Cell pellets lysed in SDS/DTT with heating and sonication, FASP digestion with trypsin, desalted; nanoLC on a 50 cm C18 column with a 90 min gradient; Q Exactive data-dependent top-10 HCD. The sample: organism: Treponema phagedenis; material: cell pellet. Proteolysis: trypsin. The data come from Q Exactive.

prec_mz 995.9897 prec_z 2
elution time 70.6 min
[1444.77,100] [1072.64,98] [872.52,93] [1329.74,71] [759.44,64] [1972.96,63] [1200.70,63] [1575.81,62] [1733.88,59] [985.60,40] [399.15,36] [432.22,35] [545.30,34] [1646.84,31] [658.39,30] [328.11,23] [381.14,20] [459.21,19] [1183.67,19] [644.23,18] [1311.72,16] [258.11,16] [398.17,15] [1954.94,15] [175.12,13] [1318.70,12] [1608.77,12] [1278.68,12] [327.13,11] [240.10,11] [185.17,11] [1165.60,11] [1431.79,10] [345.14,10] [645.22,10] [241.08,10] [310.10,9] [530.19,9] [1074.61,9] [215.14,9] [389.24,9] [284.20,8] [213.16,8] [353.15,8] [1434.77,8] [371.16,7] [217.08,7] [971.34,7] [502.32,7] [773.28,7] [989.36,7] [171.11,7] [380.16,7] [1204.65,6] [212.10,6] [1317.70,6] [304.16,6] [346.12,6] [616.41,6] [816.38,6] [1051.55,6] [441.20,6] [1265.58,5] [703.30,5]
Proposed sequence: QESAMDEQSILTLIQER [high, 99%]
Mods: none; Mass error: -1.4 ppm; Matched intensity: 75%; Backbone bonds with an ion: 15 of 16; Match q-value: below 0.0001; Neutral mass: 1989.965 Da; Order not shown by the fragments: Q1-E2
Annotated peaks:
175.12  y1+ +R
304.16  y2+ +E
432.22  y3+ +Q
545.30  y4+ +I
658.39  y5+ +L
759.44  y6+ +T
872.52  y7+ +L
985.60  y8+ +I
1072.64  y9+ +S
1200.70  y10+ +Q
1329.74  y11+ +E
1444.77  y12+ +D
1575.81  y13+ +M
1646.84  y14+ +A
1733.88  y15+ +S
258.11  b2+ +QE
345.14  b3+ +S
1183.67  y10-NH3+
1311.72  y11-H2O+
240.10  b2-H2O+
241.08  b2-NH3+
327.13  b3-H2O+
328.11  b3-NH3+
398.17  b4-H2O+
399.15  b4-NH3+
530.19  b5-NH3+
644.23  b6-H2O+
645.22  b6-NH3+
773.28  b7-H2O+
989.36  b9-NH3+
215.14  int. LT
217.08  int. ES